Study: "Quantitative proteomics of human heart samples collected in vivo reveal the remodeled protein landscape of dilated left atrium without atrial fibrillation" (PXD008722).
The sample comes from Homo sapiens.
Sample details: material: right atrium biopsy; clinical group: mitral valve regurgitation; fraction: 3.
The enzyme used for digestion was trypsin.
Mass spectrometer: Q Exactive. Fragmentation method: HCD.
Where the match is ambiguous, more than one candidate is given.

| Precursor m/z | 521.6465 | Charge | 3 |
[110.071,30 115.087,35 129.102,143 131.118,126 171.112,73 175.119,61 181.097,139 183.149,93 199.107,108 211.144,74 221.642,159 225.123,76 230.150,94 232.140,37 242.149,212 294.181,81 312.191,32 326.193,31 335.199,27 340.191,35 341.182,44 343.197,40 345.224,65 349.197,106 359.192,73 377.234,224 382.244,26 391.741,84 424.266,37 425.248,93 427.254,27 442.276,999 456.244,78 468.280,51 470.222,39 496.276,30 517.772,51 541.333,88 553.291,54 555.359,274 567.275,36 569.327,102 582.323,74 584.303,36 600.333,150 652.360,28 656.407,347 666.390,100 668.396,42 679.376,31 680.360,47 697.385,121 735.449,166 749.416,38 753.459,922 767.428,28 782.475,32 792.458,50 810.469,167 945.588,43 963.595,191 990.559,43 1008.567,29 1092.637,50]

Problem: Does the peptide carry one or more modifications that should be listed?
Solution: No, none.

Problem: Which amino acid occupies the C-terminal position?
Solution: Arginine, R.

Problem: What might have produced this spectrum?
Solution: IQTKEPLPTLPLGR
Match confidence: confident, 99%

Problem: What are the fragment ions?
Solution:
171.112 → int LG
175.119 → y1
181.097 → int PT-H2O
183.149 → int PL-CO
199.107 → int PT
211.144 → int PL
221.642 → y4 2+
225.123 → b2-NH3
230.150 → int TK
232.140 → y2
242.149 → b2
294.181 → int LPT-H2O
312.191 → int LPT
340.191 → b6-H2O 2+
341.182 → int TKE-H2O
343.197 → b3
345.224 → y3
349.197 → b6 2+
359.192 → int TKE
377.234 → y7 2+
424.266 → y4-H2O
425.248 → y4-NH3
442.276 → y4
456.244 → int TKEP
468.280 → int KEPL
496.276 → b9-NH3 2+
555.359 → y5
582.323 → b5-H2O
600.333 → b5
656.407 → y6
679.376 → b6-H2O
680.360 → b6-NH3
697.385 → b6
735.449 → y7-H2O
753.459 → y7
782.475 → a7
792.458 → b7-H2O
810.469 → b7
945.588 → y9-H2O
963.595 → y9
990.559 → b9-H2O
1008.567 → b9
1092.637 → y10

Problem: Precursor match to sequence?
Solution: -1.0 ppm, based on a calculated m/z of 521.6470.

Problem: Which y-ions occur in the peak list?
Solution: y1, y2, y3, y4, y5, y6, y7, y9 and y10.